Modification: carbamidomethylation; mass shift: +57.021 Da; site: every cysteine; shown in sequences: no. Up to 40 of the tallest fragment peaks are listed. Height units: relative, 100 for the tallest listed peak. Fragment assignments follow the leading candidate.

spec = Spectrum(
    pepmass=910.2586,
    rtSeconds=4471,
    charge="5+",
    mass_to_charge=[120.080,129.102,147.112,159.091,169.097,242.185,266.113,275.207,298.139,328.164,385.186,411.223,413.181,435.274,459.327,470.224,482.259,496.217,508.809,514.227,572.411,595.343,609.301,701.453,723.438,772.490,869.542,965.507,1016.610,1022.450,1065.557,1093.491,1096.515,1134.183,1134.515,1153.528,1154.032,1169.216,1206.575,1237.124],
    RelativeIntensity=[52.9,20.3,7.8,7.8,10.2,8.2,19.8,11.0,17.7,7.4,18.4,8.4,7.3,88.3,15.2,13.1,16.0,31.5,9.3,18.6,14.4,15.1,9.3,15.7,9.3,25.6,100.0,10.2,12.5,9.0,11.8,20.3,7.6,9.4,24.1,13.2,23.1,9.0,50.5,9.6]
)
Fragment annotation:
  147.112 y1
  275.207 y2
  459.327 y4
  572.411 y5
  701.453 y6
  772.490 y7
  869.542 y8
  435.274 y8++
  1016.610 y9
  508.809 y9++
  965.507 y17++
  266.113 b3
  413.181 b4
  514.227 b5
  1022.450 b9
  1093.491 b10
  1206.575 b11
  1153.528 b20++
  129.102 y1-H2O
  496.217 b5-H2O
  609.301 b6-H2O
  385.186 a4
  169.097 int. PA
  242.185 int. LK
  298.139 int. PAE
  411.223 int. ALPE
  470.224 int. PEDK
  482.259 int. PAELA
  595.343 int. PAELAL
  120.080 imm F
  159.091 imm W
  1154.032 b20++ 13C
Peptide: (-17.03)-QGPFTLEEHALPEDKWTIDDIAQSLEHCSSLFPAELALKK (prob. 0.90)
PTMs: cyclisation to pyroglutamate on the N-terminus
Formula: C205H312N50O65S
Calculated monoisotopic mass: 4546.2366 Da
Bond coverage: 16 of 39
Organism: Homo sapiens
Observed mass: 4546.257 Da
Order taken from the database: Q1-P3, L6-H9, P12-D20, I21-Q23, S24-L31, A37-L38

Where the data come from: The sample comes from Homo sapiens. Sample details: clinical group: histologically normal; time: fetal; material: testis; extract: basic reversed-phase peptide fractionation; method: basic reversed-phase fractionation, LTQ Orbitrap Elite; fraction: 21. Protease: trypsin. MS/MS fragmentation: HCD.